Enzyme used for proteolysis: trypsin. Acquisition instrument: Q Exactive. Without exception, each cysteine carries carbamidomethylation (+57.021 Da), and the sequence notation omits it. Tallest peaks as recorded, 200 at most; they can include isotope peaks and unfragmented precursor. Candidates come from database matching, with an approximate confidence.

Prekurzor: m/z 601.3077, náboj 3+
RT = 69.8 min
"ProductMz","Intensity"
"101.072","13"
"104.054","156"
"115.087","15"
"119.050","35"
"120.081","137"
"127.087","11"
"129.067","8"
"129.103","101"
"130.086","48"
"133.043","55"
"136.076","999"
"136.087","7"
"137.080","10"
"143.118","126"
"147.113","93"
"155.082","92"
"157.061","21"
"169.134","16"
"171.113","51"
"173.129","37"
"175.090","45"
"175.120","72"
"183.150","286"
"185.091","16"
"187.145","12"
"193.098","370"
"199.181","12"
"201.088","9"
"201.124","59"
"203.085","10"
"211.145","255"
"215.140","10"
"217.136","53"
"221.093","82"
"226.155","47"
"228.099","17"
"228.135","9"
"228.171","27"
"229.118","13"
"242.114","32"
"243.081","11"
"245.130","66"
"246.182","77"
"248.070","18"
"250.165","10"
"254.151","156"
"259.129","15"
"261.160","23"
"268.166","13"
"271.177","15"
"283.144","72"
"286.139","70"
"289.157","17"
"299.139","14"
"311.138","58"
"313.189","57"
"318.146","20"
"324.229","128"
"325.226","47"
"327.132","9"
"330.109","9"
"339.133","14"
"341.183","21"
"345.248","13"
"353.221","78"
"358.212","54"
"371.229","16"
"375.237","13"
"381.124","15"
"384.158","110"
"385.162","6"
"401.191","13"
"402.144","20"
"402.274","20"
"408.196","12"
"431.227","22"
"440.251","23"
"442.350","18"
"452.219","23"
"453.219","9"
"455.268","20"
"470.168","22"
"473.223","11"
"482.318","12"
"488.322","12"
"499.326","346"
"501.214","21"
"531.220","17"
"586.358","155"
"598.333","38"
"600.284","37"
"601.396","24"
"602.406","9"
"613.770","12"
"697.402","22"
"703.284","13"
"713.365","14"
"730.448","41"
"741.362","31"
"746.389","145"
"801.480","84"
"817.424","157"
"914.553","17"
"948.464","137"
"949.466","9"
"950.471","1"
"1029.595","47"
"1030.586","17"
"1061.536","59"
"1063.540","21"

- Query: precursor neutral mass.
  Taking the proton mass 1.00728 off the m/z and then multiplying by 3 gives 1800.901 Da.

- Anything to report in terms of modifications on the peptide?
  No, nothing to report.

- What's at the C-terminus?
  K (lysine).

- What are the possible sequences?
  GYYFPIIMACSPGVVK, probability 0.99

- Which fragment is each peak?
  104.054 imm(M) | 120.081 imm(F) | 127.087 int(PG-CO) | 129.103 y1-H2O | 130.086 y1-NH3 | 133.043 imm(C(cam)) | 136.076 imm(Y) | 137.080 imm(Y) isotope | 147.113 y1 | 155.082 int(PG) | 173.129 y3(2+) | 175.090 int(MA-CO) | 183.150 int(PI-CO) | 185.091 int(SP) | 193.098 a2 | 203.085 int(MA) | 211.145 int(PI) | 217.136 int(FP-CO) | 221.093 b2 | 228.171 y2-H2O | 242.114 int(SPG) | 245.130 int(FP) | 246.182 y2 | 248.070 int(CS) | 250.165 y5(2+) | 254.151 int(PGV) | 283.144 int(YF-CO) | 299.139 int(YY-CO) | 311.138 int(YF) | 324.229 int(PII) | 327.132 int(YY) | 341.183 int(SPGV) | 345.248 y3 | 353.221 int(PGVV) | 358.212 int(FPI) | 384.158 b3 | 385.162 b3 isotope | 402.144 int(CSPG) | 402.274 y4 | 455.268 int(PIIM) | 499.326 y5 | 531.220 b4 | 586.358 y6 | 713.365 a6 | 741.362 b6 | 746.389 y7 | 817.424 y8 | 948.464 y9 | 949.466 y9 isotope | 950.471 y9 2nd isotope
Probable co-eluting peptide: AVDLAELISIR/2 at m/z 600.36, with 171.113 b2 | 175.120 y1 | 286.139 b3 | 375.237 y3 | 488.322 y4 | 730.448 y6 | 801.480 y7 | 1029.595 y9